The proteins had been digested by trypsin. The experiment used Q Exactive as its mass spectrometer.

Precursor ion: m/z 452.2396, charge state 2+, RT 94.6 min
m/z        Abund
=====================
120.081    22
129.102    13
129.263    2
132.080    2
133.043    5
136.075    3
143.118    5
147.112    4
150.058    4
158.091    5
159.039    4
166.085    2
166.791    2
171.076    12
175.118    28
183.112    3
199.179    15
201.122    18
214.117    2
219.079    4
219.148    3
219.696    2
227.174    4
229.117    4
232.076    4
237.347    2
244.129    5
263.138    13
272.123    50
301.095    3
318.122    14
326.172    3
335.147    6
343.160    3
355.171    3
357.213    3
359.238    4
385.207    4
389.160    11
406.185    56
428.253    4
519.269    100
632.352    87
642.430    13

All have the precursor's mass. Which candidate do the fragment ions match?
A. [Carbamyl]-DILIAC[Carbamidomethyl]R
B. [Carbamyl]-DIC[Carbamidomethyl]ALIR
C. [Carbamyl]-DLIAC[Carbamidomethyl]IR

It is A, [Carbamyl]-DILIAC[Carbamidomethyl]R.

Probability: 85%
Matched peaks: 175.12 -> y1 +R; 335.15 -> y2 +C[Carbamidomethyl]; 406.19 -> y3 +A; 519.27 -> y4 +I; 632.35 -> y5 +L; 159.04 -> b1 +[Carbamyl]-D; 272.12 -> b2 +I; 385.21 -> b3 +L; 158.09 -> y1-NH3; 318.12 -> y2-NH3; 389.16 -> y3-NH3; 244.13 -> a2; 357.21 -> a3; 199.18 -> internal IL-CO; 227.17 -> internal IL; 232.08 -> internal AC[Carbamidomethyl]; 133.04 -> immonium C(cam)